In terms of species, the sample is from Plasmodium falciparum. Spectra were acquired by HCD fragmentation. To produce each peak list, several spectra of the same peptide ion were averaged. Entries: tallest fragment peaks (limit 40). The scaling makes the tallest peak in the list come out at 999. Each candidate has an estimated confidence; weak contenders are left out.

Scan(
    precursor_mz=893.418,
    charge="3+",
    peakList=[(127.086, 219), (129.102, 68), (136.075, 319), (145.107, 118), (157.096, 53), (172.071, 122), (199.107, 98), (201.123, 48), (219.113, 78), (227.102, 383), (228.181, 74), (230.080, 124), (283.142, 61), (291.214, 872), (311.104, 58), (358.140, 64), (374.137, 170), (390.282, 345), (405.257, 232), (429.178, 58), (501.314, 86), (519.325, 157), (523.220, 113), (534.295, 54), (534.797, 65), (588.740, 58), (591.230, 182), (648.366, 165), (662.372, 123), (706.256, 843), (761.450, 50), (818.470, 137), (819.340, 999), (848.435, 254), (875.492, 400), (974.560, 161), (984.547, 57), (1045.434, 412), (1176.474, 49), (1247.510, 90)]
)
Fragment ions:
- b6, 819.340
- y1, 291.214
- b5, 706.256
- b8, 1045.434
- y7, 875.492
- int PE, 227.102
- y2, 390.282
- imm. Y, 136.075
- b4, 591.230
- y4, 648.366
- y8, 974.560
- y3, 519.325
- y6, 818.470
- tag ion, 145.107
- int PE-CO, 199.107
- b10, 1247.510
- y3-H2O, 501.314
- int AF, 219.113
- int VG-CO, 129.102
- int PEM, 358.140
- int YM(ox), 311.104
- int PEMA, 429.178
- int VG, 157.096
- y5, 761.450
- b9, 1176.474
Matches:
- (itraq4)-GNC(cam)DDLPEMAFYM(ox)VGGLEEVK(itraq4), 0.99
Modified residues: an iTRAQ 4-plex tag on the N-terminus, carbamidomethylation on C3, oxidation on M13 and an iTRAQ 4-plex tag on K21; Theoretical neutral mass: 2677.2317 Da